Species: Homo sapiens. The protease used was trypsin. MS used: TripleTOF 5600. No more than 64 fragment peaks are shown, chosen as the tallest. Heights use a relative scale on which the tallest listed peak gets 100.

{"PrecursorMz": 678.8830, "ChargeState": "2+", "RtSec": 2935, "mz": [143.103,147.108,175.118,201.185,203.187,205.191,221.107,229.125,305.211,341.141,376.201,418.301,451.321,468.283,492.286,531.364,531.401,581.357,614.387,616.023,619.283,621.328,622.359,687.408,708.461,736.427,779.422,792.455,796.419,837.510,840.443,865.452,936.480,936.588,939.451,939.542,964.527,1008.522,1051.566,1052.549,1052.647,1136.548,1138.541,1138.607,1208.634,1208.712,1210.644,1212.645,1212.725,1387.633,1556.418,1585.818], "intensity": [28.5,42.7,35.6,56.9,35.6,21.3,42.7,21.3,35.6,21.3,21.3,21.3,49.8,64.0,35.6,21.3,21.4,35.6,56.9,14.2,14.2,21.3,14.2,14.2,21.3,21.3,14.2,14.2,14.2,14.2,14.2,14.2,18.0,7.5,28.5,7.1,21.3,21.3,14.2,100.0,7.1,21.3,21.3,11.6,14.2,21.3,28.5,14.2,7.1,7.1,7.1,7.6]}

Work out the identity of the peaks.
175.12 [y1 +R], 492.29 [y4 +VFA], 621.33 [y5 +E], 939.45 [y8 +NGF], 418.30 [b1 +[+304.2054]-L], 736.43 [b4 +NGF], 865.45 [b5 +E], 964.53 [b6 +V], 229.13 [y2-NH3], 376.20 [y3-NH3], 305.21 [whole tag]

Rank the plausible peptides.
[+304.2054]-LNGFEVFAR [firm, 98%]

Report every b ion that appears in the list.
b1, b4, b5 and b6.